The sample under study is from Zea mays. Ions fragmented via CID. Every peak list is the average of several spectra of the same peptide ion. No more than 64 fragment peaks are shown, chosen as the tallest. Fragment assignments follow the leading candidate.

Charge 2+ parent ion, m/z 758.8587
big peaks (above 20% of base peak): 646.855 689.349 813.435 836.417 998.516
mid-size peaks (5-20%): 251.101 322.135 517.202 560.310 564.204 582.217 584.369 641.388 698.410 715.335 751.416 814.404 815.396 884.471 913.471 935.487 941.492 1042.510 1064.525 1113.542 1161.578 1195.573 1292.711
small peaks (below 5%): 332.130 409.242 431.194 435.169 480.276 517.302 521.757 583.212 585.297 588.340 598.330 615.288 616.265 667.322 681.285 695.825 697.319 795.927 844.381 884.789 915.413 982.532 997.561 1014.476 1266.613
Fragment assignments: y_5 (560.310); y_6 +E (689.349); y_7 +F (836.417); y_8 +V (935.487); y_9 +E (1064.525); y_10 +M (1195.573); y_11 +A (1266.613); y_12²⁺ +Y (715.335); b_2 +SY (251.101); b_3 +A (322.135); b_5 +ME (582.217); b_6 +V (681.285); b_4-H2O (435.169); b_5-H2O (564.204); int. AME (332.130); int. AMEV (431.194); b_5+i (583.212)
Potential peptides:
- SYAMEVFESAINR: 99%
Modified residues: none; Chemical formula: C66H101N17O22S; Monoisotopic mass: 1515.7028 Da; Explained intensity: 32%